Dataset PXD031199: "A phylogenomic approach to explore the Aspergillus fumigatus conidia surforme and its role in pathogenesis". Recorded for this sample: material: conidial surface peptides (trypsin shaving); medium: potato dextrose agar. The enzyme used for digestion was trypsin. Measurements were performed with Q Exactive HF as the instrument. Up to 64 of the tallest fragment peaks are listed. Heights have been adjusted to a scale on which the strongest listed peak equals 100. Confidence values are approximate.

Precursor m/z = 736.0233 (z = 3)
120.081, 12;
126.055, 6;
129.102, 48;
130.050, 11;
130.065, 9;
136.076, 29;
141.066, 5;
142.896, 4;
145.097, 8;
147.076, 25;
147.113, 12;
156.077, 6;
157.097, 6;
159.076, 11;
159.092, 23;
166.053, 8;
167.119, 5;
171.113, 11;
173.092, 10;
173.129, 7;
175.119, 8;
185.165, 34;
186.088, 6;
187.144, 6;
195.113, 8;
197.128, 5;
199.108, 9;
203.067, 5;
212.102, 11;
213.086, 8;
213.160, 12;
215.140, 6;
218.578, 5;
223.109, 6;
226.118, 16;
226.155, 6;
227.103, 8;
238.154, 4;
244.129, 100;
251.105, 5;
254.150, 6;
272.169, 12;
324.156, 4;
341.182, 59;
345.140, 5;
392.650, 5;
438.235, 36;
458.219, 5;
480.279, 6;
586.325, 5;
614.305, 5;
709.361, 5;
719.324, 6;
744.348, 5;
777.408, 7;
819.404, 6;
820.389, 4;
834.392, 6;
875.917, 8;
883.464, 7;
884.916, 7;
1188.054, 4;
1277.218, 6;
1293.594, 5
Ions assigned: y1 = 147.076, y2 = 244.129, y3 = 341.182, y4 = 438.235, b2 = 171.113, b5 = 458.219, b6 = 586.325, b14(2+) = 834.392, b15(2+) = 884.916, y1-NH3 = 130.050, y2-H2O = 226.118, y2-NH3 = 227.103, y3-NH3 = 324.156, b3-H2O = 254.150, b13-NH3(2+) = 744.348, b15-H2O(2+) = 875.917, internal GT-H2O = 141.066, internal TA-CO = 145.097, internal GT = 159.076, internal PP-CO = 167.119, internal TA = 173.092, internal PP = 195.113, internal TP = 199.108, internal PN = 212.102, internal GTAD = 345.140, Imm-Y = 136.076, Imm-W = 159.092
Ranking:
  LGTADKYSWDRPNYTPPPQ (confidence 90%)
Chemical formula: C100H144N26O31
Share of listed intensity explained: 58%
Backbone bonds with an ion: 8 of 18
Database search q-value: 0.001
Measured neutral mass: 2205.048 Da
Peptide ends: one end was not made by the enzyme
Order not shown by the fragments: L1-G2, T3-D5, Y7-Y14